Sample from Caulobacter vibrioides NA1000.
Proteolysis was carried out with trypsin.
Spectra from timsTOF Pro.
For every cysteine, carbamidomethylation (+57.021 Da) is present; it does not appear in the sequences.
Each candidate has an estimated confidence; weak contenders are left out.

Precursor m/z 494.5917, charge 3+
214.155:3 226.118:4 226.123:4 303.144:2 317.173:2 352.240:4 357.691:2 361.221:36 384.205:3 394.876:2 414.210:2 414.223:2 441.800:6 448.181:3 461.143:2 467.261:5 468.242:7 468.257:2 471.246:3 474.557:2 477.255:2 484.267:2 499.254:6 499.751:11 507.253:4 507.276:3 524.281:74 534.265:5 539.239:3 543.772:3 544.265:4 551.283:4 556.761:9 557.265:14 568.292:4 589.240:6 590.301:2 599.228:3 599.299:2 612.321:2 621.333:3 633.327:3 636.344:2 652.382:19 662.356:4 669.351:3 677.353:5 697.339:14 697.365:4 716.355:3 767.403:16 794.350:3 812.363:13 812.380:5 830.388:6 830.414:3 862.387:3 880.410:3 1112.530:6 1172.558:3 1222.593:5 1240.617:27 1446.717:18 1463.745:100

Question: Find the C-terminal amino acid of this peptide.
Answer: R, that is, arginine.

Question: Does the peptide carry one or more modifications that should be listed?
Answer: None to report.

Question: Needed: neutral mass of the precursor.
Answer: The expression (m/z − 1.00728) × 3 evaluates to 1480.753 Da.

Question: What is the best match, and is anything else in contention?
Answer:
  QLKDTEDKYSVR, probability 0.99

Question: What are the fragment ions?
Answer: 524.281 = y4 | 361.221 = y3 | 1240.617 = y10 | 652.382 = y5 | 767.403 = y6 | 556.761 = y9++ | 468.242 = b4-NH3 | 499.254 = y8++ | 830.388 = b7 | 1112.530 = y9 | 467.261 = b4-H2O | 677.353 = y11++ | 812.380 = b7-H2O | 1222.593 = y10-H2O | 507.253 = y4-NH3 | 352.240 = b3-H2O | 214.155 = a2 | 384.205 = y6++ | 414.210 = y10+++